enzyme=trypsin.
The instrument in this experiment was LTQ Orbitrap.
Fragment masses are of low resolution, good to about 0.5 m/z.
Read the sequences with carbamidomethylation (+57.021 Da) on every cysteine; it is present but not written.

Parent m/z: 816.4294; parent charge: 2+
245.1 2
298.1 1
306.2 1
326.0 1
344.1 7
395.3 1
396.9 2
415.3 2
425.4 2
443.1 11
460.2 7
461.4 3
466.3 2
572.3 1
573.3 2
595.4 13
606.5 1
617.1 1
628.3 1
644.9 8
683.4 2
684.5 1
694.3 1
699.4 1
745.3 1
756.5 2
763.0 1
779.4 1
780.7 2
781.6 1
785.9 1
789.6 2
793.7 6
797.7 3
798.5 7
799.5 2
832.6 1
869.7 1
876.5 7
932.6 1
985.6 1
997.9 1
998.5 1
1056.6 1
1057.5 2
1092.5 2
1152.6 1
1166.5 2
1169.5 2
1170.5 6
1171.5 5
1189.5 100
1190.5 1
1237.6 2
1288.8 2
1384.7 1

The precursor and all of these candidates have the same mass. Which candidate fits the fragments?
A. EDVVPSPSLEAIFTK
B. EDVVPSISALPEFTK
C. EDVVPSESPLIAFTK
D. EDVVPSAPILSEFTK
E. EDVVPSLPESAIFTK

Result: C, EDVVPSESPLIAFTK.

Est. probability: 99%
Labelled peaks:
344.1: b3
415.3: a4
443.1: b4
595.4: y11²⁺
644.9: y12²⁺
876.5: y8
1092.5: y10
1189.5: y11
1190.5: y11+i
1237.6: b12
1288.8: y12